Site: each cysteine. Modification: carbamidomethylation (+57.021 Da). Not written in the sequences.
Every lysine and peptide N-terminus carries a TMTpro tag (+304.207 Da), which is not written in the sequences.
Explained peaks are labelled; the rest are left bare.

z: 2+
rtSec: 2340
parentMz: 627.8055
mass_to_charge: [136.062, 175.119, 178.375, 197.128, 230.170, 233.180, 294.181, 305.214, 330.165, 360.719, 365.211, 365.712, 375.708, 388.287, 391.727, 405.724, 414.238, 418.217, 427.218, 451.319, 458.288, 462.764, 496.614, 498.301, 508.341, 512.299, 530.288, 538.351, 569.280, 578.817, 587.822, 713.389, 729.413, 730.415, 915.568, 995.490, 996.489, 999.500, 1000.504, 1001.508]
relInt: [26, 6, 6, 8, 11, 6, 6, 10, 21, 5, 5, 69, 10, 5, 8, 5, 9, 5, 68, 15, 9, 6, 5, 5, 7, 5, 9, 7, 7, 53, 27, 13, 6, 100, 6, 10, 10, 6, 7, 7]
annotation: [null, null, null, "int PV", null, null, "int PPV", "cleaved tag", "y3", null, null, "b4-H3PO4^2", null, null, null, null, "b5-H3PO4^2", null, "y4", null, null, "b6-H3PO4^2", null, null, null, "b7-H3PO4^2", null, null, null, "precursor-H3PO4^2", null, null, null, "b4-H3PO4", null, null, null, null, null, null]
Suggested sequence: ERGT[Phospho]PPVD
Estimated confidence: high
Other possibilities: nothing close
Modifications: phosphorylation on T4 | Error: -1.1 ppm | Explained intensity: 58% | Bond coverage: 2 of 7 | Protein match: Protein PRRC2A (Prrc2a, Q7TSC1) | Residues: 779-786 | Taxon: Mus musculus | Peptide ends: one end was not made by the enzyme

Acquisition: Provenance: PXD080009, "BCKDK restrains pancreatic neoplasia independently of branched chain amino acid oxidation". Sample origin: Mus musculus. Sample details: material: pancreas tissue; extract: phosphopeptide enrichment (Fe-NTA). Digest: trypsin. Setup: Orbitrap Fusion Lumos, HCD.